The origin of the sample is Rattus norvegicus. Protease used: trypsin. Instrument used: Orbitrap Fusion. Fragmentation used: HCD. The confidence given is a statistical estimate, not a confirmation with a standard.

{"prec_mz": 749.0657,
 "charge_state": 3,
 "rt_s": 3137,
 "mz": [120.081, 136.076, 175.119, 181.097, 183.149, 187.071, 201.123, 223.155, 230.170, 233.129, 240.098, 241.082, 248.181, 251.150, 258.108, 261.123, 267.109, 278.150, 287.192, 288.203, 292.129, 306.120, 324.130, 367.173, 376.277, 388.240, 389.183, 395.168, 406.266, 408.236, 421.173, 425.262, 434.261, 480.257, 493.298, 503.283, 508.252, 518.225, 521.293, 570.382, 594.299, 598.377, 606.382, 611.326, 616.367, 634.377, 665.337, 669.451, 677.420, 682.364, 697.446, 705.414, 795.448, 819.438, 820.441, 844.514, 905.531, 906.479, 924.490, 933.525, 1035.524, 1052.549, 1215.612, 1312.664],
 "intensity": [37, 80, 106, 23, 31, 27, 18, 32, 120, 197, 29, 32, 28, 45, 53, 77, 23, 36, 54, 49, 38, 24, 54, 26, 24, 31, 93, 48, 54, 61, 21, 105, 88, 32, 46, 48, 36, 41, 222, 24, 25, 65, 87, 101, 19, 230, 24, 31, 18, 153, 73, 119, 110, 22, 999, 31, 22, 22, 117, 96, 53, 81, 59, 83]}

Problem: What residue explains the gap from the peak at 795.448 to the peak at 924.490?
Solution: Peak-to-peak difference 129.042; matches glutamate (E), residue mass 129.043.

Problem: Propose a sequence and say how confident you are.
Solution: (tmt)-GFSLADIPYQEIAGEHLR (prob. 99%)

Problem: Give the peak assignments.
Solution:
- y(1) +R, 175.119
- y(2) +L, 288.203
- y(3) +H, 425.262
- y(5) +GE, 611.326
- y(6) +A, 682.364
- y(7) +I, 795.448
- y(8) +E, 924.490
- y(9) +Q, 1052.549
- y(10) +Y, 1215.612
- y(11) +P, 1312.664
- b(1) +(tmt)-G, 287.192
- b(2) +F, 434.261
- b(3) +S, 521.293
- b(4) +L, 634.377
- b(5) +A, 705.414
- b(6) +D, 820.441
- b(7) +I, 933.525
- y(3)-NH3, 408.236
- y(5)-NH3, 594.299
- y(6)-NH3, 665.337
- y(9)-NH3, 1035.524
- b(3)-H2O, 503.283
- b(4)-H2O, 616.367
- a(2), 406.266
- a(3), 493.298
- a(4), 606.382
- a(5), 677.420
- a(7), 905.531
- internal AD, 187.071
- internal SL, 201.123
- internal HL-CO, 223.155
- internal PY-CO, 233.129
- internal QE-H2O, 240.098
- internal HL, 251.150
- internal QE, 258.108
- internal PY, 261.123
- internal EH, 267.109
- internal YQ, 292.129
- internal GEH-H2O, 306.120
- internal GEH, 324.130
- internal PYQ, 389.183
- internal AGEH, 395.168
- internal YQE, 421.173
- internal PYQE, 518.225
- imm F, 120.081
- imm Y, 136.076
- intact tag, 230.170

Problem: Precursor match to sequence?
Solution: The m/z should be 749.0653 in theory, so the error is +0.5 ppm.

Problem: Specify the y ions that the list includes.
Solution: y1, y2, y3, y5, y6, y7, y8, y9, y10 and y11.

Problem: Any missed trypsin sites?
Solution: No missed sites.

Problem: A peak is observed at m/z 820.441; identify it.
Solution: m/z: 820.441 | Ion: b(6) | Description: the first 6 residues (GFSLAD), charge 1+